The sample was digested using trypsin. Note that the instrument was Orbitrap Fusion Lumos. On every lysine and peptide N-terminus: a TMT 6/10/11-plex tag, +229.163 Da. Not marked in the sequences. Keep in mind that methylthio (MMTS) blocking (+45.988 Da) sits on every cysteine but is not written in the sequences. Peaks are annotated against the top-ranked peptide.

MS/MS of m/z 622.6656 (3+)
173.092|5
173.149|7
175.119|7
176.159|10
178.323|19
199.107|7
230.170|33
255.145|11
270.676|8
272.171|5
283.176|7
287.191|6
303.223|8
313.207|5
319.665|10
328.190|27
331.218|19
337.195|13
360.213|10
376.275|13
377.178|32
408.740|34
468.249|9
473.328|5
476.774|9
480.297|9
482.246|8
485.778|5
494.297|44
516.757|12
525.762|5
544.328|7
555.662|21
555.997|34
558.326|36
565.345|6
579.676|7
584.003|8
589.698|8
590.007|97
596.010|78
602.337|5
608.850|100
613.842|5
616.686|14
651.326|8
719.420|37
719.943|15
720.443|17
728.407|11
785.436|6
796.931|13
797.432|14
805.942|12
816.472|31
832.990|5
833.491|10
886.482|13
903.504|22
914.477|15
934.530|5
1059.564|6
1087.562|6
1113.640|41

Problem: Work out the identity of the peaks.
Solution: 175.119 is y1 +R; 272.171 is y2 +P; 565.345 is y5 +PPV; 283.176 is y5²⁺; 719.420 is y7 +PG; 360.213 is y7²⁺; 816.472 is y8 +P; 408.740 is y8²⁺; 903.504 is y9 +S; 1113.640 is y11 +PI; 728.407 is y14²⁺ +ARD; 319.665 is b3²⁺ +T[+79.9663]AR; 377.178 is b4²⁺ +D; 482.246 is b6²⁺ +PI; 525.762 is b7²⁺ +S; 651.326 is b10²⁺ +PPG; 255.145 is y2-NH3; 886.482 is y9-NH3; 270.676 is b3-H3PO4²⁺; 328.190 is b4-H3PO4²⁺; 476.774 is b7-H3PO4²⁺; 516.757 is b7-H2O²⁺; 602.337 is b10-H3PO4²⁺; 590.007 is prec-H3PO4³⁺; 230.170 is cleaved tag

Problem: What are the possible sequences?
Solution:
#1 T[+79.9663]ARDPISPPGPPVPR (prob. 0.99)